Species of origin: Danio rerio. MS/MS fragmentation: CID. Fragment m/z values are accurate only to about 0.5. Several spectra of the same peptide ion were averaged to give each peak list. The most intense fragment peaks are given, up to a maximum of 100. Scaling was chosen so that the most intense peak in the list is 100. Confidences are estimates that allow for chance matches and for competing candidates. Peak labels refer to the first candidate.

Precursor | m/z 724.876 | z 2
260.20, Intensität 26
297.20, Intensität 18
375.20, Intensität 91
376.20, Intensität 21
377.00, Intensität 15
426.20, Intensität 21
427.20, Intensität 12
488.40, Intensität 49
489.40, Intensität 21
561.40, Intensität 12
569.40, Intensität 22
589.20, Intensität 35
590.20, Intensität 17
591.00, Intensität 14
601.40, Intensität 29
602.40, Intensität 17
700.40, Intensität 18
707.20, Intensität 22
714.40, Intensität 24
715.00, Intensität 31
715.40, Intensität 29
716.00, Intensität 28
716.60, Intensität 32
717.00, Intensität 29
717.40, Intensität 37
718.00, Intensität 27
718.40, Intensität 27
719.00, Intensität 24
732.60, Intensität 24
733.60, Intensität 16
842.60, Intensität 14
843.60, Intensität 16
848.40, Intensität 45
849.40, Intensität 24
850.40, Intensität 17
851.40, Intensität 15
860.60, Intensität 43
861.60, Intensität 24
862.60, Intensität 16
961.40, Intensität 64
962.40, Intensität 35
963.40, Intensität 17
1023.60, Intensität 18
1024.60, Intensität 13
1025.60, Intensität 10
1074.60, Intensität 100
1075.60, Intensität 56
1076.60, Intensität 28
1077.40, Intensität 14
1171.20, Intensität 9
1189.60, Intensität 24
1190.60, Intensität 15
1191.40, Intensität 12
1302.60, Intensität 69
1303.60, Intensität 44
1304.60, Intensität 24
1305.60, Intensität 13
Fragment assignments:
1074.60  b9
375.20  y3
1302.60  b11
961.40  b8
1075.60  b9 isotope
488.40  y4
848.40  b7
1303.60  b11 isotope
860.60  y7
717.40  b6
962.40  b8 isotope
589.20  b5
601.40  y5
715.40  y6-NH3
260.20  y2
861.60  y7 isotope
849.40  b7 isotope
1189.60  b10
714.40  y6-H2O
426.20  b4
489.40  y4 isotope
376.20  y3 isotope
297.20  b3
1023.60  y8
590.20  b5 isotope
1190.60  b10 isotope
1024.60  y8 isotope
Match: Q[Gln->pyro-Glu]GQEYKMLLDIK [0.99]
Modified residues: cyclisation to pyroglutamate on Q1
Elemental formula: C65H105N15O20S